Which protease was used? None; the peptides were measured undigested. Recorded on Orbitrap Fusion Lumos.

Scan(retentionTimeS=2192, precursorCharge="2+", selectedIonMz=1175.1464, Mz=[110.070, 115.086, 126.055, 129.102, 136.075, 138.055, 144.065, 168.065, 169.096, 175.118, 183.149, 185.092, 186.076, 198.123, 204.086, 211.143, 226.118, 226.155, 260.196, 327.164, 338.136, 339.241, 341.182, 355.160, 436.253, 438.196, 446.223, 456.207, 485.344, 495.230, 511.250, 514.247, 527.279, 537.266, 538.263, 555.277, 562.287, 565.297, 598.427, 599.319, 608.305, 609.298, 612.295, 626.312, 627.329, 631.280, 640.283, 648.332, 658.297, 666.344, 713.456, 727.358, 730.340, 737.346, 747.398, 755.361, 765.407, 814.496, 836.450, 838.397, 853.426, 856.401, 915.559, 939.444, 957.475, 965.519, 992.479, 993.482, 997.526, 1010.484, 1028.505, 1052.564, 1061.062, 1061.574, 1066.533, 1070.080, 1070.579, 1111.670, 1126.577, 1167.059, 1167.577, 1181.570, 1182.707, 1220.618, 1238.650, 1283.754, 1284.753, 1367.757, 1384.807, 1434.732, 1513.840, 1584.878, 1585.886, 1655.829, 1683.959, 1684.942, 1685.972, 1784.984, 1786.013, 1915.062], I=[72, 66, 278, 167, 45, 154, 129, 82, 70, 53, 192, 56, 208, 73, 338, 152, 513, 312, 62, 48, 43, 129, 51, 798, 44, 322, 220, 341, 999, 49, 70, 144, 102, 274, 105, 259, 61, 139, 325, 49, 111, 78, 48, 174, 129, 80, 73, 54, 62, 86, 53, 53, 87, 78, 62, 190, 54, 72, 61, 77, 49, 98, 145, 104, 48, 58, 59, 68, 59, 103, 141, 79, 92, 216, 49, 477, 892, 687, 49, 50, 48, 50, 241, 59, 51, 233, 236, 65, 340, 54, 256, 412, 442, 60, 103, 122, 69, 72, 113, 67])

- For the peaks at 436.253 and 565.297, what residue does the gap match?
  Gap 129.044: glutamate (E), residue mass 129.043.

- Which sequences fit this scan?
  PIPQETVAETTAPVTTDIPKIK - 0.99

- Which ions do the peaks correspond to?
  y(1)-H2O 129.102
a(2) 183.149
b(2) 211.143
y(2) 260.196
internal IPK 339.241
internal PQE 355.160
b(4) 436.253
internal PQET 456.207
y(4) 485.344
internal PVTTD 514.247
internal PQETV 555.277
b(5) 565.297
y(5) 598.427
internal PQETVA 626.312
internal PVTTDI 627.329
b(6)-H2O 648.332
b(6) 666.344
y(6) 713.456
b(7)-H2O 747.398
b(7) 765.407
y(7) 814.496
b(8) 836.450
y(8) 915.559
y(20)-H2O++ 1061.062
y(20)-NH3++ 1061.574
b(10) 1066.533
y(20)++ 1070.080
y(20)++ 13C 1070.579
y(10) 1111.670
b(11) 1167.577
y(11) 1182.707
b(12)-H2O 1220.618
y(12) 1283.754
y(12) 13C 1284.753
y(13)-NH3 1367.757
y(13) 1384.807
b(14) 1434.732
y(14) 1513.840
y(15) 1584.878
y(15) 13C 1585.886
y(16) 1683.959
y(17) 1784.984

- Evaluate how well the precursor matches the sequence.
  The error is -2.4 ppm relative to the theoretical m/z of 1175.1492.